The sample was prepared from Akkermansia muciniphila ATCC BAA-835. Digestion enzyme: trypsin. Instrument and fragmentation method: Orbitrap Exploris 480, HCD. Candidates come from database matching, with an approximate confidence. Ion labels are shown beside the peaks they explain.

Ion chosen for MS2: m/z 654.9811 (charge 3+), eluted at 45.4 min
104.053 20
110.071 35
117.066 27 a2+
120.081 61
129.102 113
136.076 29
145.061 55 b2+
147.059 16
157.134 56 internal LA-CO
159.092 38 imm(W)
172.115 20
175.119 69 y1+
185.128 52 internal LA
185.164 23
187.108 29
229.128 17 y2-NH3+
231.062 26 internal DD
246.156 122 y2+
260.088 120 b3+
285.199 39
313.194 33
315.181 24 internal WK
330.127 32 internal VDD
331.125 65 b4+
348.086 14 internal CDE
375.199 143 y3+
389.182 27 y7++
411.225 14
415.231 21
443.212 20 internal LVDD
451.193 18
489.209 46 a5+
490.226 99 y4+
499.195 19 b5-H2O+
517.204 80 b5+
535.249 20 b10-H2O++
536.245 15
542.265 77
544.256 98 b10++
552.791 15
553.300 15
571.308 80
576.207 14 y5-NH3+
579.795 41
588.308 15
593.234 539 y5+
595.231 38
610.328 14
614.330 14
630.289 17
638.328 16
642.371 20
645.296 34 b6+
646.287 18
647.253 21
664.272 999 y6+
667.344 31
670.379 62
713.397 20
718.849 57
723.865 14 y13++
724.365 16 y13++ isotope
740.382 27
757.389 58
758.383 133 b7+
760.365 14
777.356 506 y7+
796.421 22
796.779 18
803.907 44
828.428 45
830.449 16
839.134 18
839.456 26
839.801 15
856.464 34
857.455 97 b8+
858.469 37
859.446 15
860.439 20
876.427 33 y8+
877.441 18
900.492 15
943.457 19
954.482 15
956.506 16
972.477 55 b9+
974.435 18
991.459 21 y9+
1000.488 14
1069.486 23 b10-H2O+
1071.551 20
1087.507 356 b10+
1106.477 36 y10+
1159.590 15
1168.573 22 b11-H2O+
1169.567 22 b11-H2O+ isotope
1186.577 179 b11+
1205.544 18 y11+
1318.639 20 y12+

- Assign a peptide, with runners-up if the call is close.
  {"SGDAWKLVDDVLACDEAR": "99%"}

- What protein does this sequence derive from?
  Serine--tRNA ligase (serS, B2UPP6), residues 22 to 39.